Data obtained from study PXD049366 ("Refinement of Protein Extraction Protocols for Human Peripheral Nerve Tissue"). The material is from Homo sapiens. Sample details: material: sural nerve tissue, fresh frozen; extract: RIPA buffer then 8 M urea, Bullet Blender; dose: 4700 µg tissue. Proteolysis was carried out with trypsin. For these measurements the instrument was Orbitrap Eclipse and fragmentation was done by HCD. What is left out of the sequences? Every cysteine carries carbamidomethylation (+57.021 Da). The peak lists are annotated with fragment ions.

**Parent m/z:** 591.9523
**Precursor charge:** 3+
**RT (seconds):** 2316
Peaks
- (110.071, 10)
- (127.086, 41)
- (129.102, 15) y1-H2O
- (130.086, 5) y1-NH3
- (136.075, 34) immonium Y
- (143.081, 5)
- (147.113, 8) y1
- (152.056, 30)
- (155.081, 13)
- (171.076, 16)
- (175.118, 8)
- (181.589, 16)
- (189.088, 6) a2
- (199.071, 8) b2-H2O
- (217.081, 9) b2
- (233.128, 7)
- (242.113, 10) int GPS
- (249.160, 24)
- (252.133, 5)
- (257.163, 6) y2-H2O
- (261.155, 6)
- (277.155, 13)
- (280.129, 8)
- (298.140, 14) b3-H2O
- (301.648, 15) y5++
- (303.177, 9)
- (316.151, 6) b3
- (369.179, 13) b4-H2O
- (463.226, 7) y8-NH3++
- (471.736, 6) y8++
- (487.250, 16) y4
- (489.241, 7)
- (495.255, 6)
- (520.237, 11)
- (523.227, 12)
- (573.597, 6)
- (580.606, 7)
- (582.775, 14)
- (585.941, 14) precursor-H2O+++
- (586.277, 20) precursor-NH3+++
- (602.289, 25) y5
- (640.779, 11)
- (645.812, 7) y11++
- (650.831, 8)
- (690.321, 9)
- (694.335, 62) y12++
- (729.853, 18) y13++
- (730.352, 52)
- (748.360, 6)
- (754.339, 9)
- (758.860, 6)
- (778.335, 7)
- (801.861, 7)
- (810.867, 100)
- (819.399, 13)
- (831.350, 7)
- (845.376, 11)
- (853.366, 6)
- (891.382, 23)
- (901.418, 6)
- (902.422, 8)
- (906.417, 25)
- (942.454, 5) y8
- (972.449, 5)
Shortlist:
* ESVAPYQGPSRDPDQK 0.99
Modified residues: none; Chemical formula: C75H116N22O28; Error: +1.2 ppm; Backbone bonds with an ion: 8 of 15; Cleavage: one end was not made by the enzyme